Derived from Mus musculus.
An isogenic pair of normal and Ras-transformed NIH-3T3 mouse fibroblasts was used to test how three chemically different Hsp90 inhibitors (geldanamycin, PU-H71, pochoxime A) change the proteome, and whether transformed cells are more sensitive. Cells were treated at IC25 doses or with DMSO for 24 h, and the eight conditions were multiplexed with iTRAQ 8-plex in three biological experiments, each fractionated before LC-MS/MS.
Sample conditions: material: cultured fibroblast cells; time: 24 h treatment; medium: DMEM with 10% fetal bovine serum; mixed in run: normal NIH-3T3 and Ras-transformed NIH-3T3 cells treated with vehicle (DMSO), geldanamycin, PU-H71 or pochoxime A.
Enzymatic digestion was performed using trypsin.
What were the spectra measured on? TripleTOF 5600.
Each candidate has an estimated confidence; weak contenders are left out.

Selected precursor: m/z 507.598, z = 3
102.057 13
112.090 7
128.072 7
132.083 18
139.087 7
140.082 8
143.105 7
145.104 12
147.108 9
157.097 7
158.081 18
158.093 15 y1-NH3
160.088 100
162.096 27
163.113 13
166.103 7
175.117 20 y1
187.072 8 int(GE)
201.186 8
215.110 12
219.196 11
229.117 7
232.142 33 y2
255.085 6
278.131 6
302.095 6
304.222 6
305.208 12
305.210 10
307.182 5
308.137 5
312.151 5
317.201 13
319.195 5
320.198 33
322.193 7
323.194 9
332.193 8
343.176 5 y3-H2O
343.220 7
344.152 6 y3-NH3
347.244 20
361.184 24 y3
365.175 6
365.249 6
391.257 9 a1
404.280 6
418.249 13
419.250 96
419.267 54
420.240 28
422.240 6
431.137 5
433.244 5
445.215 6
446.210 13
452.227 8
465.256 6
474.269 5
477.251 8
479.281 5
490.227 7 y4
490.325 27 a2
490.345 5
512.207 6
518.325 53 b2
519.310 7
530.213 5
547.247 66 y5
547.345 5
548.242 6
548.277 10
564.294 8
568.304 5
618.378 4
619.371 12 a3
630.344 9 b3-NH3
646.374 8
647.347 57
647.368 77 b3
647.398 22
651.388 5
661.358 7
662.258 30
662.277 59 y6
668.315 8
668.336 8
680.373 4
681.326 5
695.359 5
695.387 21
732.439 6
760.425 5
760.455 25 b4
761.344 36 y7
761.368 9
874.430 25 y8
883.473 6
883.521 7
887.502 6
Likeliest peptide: [iTRAQ8plex]-NVELVDGEEGR
Reliability: almost certain, 99%
Modifications: an iTRAQ 8-plex tag on the N-terminus | Formula: C56[13C]7H105N18[15N]O24 | Explained intensity: 34% | Backbone bonds with an ion: 9 of 10 | Protein: Hexokinase-2 (Hk2, O08528)